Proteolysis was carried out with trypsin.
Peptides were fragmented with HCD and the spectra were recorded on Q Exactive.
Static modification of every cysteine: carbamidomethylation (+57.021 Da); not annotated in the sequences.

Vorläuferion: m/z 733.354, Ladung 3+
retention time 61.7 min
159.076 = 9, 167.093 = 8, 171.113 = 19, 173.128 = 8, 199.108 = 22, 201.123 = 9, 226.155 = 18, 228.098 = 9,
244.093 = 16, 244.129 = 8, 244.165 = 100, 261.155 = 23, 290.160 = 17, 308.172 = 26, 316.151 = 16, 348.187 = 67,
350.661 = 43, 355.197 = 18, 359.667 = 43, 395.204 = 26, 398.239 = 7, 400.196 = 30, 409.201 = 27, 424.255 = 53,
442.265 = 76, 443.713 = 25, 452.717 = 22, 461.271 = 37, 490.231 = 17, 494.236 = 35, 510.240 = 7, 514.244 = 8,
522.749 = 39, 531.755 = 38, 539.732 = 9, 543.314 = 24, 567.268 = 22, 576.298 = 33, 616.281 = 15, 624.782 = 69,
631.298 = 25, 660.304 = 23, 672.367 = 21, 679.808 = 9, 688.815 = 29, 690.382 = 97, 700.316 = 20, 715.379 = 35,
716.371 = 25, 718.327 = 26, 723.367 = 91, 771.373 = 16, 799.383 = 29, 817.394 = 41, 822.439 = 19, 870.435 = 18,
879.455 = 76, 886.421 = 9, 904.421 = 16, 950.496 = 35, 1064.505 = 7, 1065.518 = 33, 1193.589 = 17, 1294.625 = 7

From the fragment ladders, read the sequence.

At charge 3+, a precursor m/z of 733.354 gives a neutral mass of 2197.040 Da.

We read the y series from the C-terminus, starting from water plus a proton (19.018):
y2 261.155: +242.137 = perhaps E + L/I, or K + N (order unknown)
y3 348.187: +87.032 = S
y4 461.271: +113.084 = L/I
y5 576.298: +115.027 = D
y6 723.367: +147.069 = F
y7 822.439: +99.072 = V
y8 879.455: +57.016 = G
y9 950.496: +71.041 = A
y10 1065.518: +115.022 = D
y(n) 1193.589: +128.071 = perhaps Q, or A + G (order unknown)
y(n) 1294.625: +101.036 = T
From the final y ion to the full peptide (MH+): 903.42 = a gap, not read here

b series read N-terminus first; origin at a proton (1.007):
b2 171.113: +170.106 = perhaps A + V, or G + L/I (order unknown)
b3 308.172: +137.059 = H
b(n) 494.236: +186.064 = perhaps W, or A + D, or E + G (order unknown)
b(n) 631.298: +137.062 = H
b(n) 718.327: +87.029 = S
b(n) 817.394: +99.067 = V
b(n) 904.421: +87.027 = S

From these steps alone: <170.106>H<186.064>HSVST<128.071>DAGVFDLS<242.137>. Mass does not tell L from I, so L stands for either.

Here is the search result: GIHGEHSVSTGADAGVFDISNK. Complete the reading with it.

170.106 = GI (calculated 170.106)
186.064 = GE (calculated 186.064)
128.071 = GA (calculated 128.059)
242.137 = NK (calculated 242.138)
Its calculated mass is 2197.040 Da, and the precursor gives 2197.040.

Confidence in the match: 0.99
Annotation: 159.076 (internal TG); 171.113 (b2); 173.128 (internal IS-CO); 201.123 (internal IS); 244.093 (internal GAD); 244.129 (y2-NH3); 261.155 (y2); 290.160 (b3-H2O); 308.172 (b3); 316.151 (b6^2); 348.187 (y3); 350.661 (b7-H2O^2); 359.667 (b7^2); 400.196 (b8-H2O^2); 409.201 (b8^2); 443.713 (b9-H2O^2); 452.717 (b9^2); 461.271 (y4); 494.236 (b5); 522.749 (b11-H2O^2); 531.755 (b11^2); 567.268 (b12^2); 576.298 (y5); 624.782 (b13^2); 631.298 (b6); 660.304 (b14^2); 679.808 (b15-H2O^2); 688.815 (b15^2); 700.316 (b7-H2O); 718.327 (b7); 723.367 (y6); 799.383 (b8-H2O); 817.394 (b8); 822.439 (y7); 879.455 (y8); 886.421 (b9-H2O); 904.421 (b9); 950.496 (y9); 1065.518 (y10); 1193.589 (y12); 1294.625 (y13)